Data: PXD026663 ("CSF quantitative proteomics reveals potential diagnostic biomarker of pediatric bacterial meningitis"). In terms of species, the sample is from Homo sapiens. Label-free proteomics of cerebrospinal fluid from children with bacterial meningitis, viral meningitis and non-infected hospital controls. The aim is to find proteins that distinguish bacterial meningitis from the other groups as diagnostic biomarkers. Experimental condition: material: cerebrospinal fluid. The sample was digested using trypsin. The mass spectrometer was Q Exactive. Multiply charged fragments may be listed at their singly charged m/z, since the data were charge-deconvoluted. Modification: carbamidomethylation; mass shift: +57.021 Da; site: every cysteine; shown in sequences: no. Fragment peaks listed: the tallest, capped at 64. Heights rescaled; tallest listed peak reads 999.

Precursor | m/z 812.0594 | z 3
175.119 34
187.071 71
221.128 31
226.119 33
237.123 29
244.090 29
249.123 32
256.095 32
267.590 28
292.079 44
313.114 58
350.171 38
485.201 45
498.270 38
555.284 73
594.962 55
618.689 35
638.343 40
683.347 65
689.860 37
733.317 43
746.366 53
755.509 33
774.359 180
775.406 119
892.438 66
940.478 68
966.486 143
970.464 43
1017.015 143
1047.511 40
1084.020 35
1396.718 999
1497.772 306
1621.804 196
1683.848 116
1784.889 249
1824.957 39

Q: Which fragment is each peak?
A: 175.12 (y(1) +R) | 498.27 (y(4) +PPE) | 555.28 (y(5) +G) | 683.35 (y(6) +Q) | 940.48 (y(9) +SAV) | 1396.72 (y(14)) | 1497.77 (y(15) +T) | 1683.85 (y(16) +W) | 1784.89 (y(17) +T) | 966.49 (y(18) 2+ +F) | 1017.02 (y(19) 2+ +T) | 187.07 (b(2) +DA) | 689.86 (y(14)-H2O 2+) | 256.10 (b(3)-H2O) | 313.11 (b(4)-H2O) | 485.20 (b(6)-H2O) | 733.32 (b(8)-H2O) | 221.13 (internal TF-CO) | 249.12 (internal TF) | 350.17 (internal TFT)

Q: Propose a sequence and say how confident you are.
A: DASGATFTWTPSSGKSAVQGPPER (confidence 99%)

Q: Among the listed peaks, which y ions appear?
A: y1, y4, y5, y6, y9, y14, y15, y16, y17, y18 and y19.

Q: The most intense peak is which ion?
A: The peak at m/z 1396.718 belongs to y(14), i.e. the last 14 residues (PSSGKSAVQGPPER), charge 1+.

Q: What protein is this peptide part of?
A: Immunoglobulin heavy constant alpha 2 (IGHA2, P01877), residues 141 to 164.